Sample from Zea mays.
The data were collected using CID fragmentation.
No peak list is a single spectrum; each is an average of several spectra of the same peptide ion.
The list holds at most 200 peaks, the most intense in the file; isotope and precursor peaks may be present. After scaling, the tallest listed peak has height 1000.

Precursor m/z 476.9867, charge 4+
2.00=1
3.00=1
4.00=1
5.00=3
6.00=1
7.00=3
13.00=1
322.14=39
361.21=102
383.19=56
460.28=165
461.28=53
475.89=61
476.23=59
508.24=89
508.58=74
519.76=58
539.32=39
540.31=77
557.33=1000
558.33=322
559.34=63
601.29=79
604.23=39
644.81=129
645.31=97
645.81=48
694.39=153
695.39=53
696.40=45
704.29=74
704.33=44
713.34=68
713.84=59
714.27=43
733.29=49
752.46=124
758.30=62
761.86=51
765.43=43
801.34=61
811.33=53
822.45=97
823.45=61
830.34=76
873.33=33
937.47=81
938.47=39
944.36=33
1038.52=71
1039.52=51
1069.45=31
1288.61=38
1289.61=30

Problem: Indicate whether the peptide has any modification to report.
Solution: No modification to report.

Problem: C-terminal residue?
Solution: The residue is arginine (R).

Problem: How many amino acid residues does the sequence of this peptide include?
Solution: 18 residues long.

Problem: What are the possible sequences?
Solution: APVDPHSYTDGAHPVVSR
Posterior probability: 99%
Alternative assignments: -

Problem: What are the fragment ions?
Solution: int(PHS) (322.14), y3+ (361.21), b4+ (383.19), y4+ (460.28), y4+ isotope (461.28), y14+++ (508.24), y14+++ isotope (508.58), y10++ (519.76), y5-H2O+ (539.32), y5-NH3+ (540.31), y5+ (557.33), y5+ isotope (558.33), y5+ 2nd isotope (559.34), y11++ (601.29), y12++ (644.81), y12++ isotope (645.31), y12++ 2nd isotope (645.81), y6+ (694.39), y6+ isotope (695.39), y6+ 2nd isotope (696.40), b7+ (704.33), y13++ (713.34), y13++ isotope (713.84), y14++ (761.86), y7+ (765.43), y8+ (822.45), y8+ isotope (823.45), y9+ (937.47), y9+ isotope (938.47), y10+ (1038.52), y10+ isotope (1039.52), y12+ (1288.61), y12+ isotope (1289.61)

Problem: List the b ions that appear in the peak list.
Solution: b4 and b7.